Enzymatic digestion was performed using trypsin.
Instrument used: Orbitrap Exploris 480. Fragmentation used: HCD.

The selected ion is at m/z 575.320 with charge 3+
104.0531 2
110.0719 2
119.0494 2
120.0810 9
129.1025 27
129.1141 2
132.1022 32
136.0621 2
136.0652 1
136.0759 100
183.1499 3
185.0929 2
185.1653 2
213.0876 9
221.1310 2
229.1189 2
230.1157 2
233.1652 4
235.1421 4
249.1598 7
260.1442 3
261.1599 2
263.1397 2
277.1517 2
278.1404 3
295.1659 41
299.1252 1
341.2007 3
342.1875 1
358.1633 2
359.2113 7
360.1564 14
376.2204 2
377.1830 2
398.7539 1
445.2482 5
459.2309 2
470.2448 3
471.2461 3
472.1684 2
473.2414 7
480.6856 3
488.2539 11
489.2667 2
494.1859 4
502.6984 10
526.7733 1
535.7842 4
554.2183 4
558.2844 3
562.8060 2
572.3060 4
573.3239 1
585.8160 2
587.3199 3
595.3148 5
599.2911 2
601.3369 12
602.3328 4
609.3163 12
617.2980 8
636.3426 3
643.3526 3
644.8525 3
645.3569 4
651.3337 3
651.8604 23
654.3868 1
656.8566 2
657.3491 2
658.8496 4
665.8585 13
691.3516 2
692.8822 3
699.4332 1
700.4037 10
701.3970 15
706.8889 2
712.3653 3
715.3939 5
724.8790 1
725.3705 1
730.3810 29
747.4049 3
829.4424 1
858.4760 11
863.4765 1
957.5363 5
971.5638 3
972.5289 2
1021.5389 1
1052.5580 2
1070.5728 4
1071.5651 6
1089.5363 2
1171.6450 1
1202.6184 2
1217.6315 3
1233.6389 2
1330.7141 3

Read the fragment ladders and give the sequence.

The precursor at m/z 575.320, charge 3+, has a neutral mass of 1722.938 Da.

y series from the C-terminal end, starting value H2O + H+ (19.018):
y1 132.1022: +113.0844 = L/I
y2 295.1659: +163.0637 = Y
y 654.3868: +359.2209 = a gap, not read here
MH+ minus the last y ion: 1069.56 = a gap, not read here

From the N-terminus, the b series, with one proton (1.007) as its origin:
b2 260.1442: +259.1369 = a gap that may be K + M (this step gives no order)
b3 359.2113: +99.0671 = V
b4 488.2539: +129.0426 = E
b5 617.2980: +129.0441 = E
b6 730.3810: +113.0830 = L/I
b7 858.4760: +128.0950 = K
b 1217.6315: +359.1555 = a gap, not read here
b 1330.7141: +113.0826 = L/I
Between the last b ion and the whole peptide (MH+ - H2O): 375.22 = a gap, not read here

Between the cleavages of b 858.4760 and y 654.3868, by the precursor mass: 212.09 = a gap that may be D + P (this step gives no order)
Between the cleavages of b 1217.6315 and y 654.3868, by the precursor mass: 147.07 = F
Between the cleavages of b 1330.7141 and y 295.1659, by the precursor mass: 99.07 = V

Partial sequence: [259.1369 Da]VEELK[212.09 Da]FLVYL. I and L are not distinguished.

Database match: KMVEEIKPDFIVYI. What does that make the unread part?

259.1369: KM, 259.135 by calculation
212.09: PD, 212.080 by calculation
Peptide mass: 1722.927 Da (calculated).

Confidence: confident, 99%
Peak labels: 132.1022 [y1 +I], 295.1659 [y2 +Y], 654.3868 [y5 +FIV], 260.1442 [b2 +KM], 359.2113 [b3 +V], 488.2539 [b4 +E], 617.2980 [b5 +E], 730.3810 [b6 +I], 858.4760 [b7 +K], 535.7842 [b9++ +PD], 1217.6315 [b10 +F], 609.3163 [b10++], 1330.7141 [b11 +I], 665.8585 [b11++], 715.3939 [b12++ +V], 489.2667 [y8-NH3++], 341.2007 [b3-H2O], 342.1875 [b3-NH3], 470.2448 [b4-H2O], 599.2911 [b5-H2O], 712.3653 [b6-H2O], 526.7733 [b9-H2O++], 656.8566 [b11-H2O++], 657.3491 [b11-NH3++], 185.0929 [int(PD-CO)], 213.0876 [int(PD)], 229.1189 [int(VE)], 233.1652 [int(FI-CO)], 261.1599 [int(FI)], 263.1397 [int(VY)], 358.1633 [int(VEE)], 360.1564 [int(MVE)], 471.2461 [int(VEEI)], 473.2414 [int(PDFI)], 572.3060 [int(PDFIV)], 104.0531 [immonium M], 120.0810 [immonium F], 136.0759 [immonium Y]